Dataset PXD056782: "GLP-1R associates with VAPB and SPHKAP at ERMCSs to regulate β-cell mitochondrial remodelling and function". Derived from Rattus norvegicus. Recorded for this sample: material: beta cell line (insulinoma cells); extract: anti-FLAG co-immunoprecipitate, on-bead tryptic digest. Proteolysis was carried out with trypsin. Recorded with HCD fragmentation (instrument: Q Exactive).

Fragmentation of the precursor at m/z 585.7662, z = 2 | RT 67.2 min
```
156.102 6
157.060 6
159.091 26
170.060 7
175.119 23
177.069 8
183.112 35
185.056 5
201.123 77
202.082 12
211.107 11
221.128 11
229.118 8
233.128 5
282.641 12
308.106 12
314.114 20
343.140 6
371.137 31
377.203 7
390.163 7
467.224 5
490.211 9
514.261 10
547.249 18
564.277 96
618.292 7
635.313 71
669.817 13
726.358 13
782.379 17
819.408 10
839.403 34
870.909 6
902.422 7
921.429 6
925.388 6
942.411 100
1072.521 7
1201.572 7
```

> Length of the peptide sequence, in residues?
Residues: 10.

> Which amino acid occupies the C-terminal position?
The residue is arginine (R).

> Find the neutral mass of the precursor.
1169.518 Da, the result of (m/z minus 1.00728) times 2.

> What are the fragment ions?
y1 at 175.119; y3 at 467.224; y4 at 564.277; y5 at 635.313; y6 at 782.379; y7 at 839.403; y8 at 942.411; b2 at 229.118; y4-17 at 547.249; y5-17 at 618.292; y8-17 at 925.388; b2-18 at 211.107; b3-18 at 314.114; b4-18 at 371.137; a2 at 201.123; int(CGF) at 308.106; int(PYE) at 390.163

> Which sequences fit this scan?
1. EVCGFAPYER: secure, 99%

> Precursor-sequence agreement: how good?
Calculated m/z 585.7660 implies an error of +0.3 ppm.

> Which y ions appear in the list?
y1, y3, y4, y5, y6, y7 and y8.

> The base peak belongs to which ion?
That's y8 at m/z 942.411, in other words the last 8 residues (CGFAPYER), charge 1+.